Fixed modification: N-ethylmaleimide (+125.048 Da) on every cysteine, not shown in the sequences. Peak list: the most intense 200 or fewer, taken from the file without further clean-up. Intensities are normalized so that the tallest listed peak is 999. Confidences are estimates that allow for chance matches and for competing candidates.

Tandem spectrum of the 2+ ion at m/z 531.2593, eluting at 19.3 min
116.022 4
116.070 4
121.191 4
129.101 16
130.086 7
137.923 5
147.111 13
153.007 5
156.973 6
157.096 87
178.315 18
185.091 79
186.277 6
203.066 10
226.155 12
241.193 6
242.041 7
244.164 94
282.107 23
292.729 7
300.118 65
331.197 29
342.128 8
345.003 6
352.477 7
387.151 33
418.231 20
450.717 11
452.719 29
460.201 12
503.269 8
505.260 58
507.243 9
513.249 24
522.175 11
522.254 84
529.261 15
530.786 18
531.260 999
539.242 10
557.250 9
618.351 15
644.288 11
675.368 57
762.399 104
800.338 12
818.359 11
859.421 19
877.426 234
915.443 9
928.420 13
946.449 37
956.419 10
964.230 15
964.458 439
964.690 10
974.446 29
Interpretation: PSDSGLSSSPK, 0.99
Mods: none
Chemical formula: C43H72N12O19
Calculated monoisotopic mass: 1060.5037 Da
Matched intensity: 90%
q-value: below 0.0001
Precursor neutral mass: 1060.504 Da
Specificity: one end was not made by the enzyme
Stretches of unproven order: none
Peak labels:
129.101  y1-H2O
130.086  y1-NH3
147.111  y1
157.096  a2
185.091  b2
203.066  internal SD
226.155  y2-H2O
244.164  y2
282.107  b3-H2O
300.118  b3
331.197  y3
387.151  b4
418.231  y4
505.260  y5
522.254  precursor-H2O++
529.261  a6
531.260  precursor++
539.242  b6-H2O
557.250  b6
618.351  y6
644.288  b7
675.368  y7
762.399  y8
800.338  b9-H2O
818.359  b9
859.421  y9-H2O
877.426  y9
946.449  y10-H2O
964.458  y10

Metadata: Species in the dataset: Yarrowia lipolytica and Rhodotorula toruloides. Proteins were cut into peptides with trypsin. MS2 fragmentation method: HCD.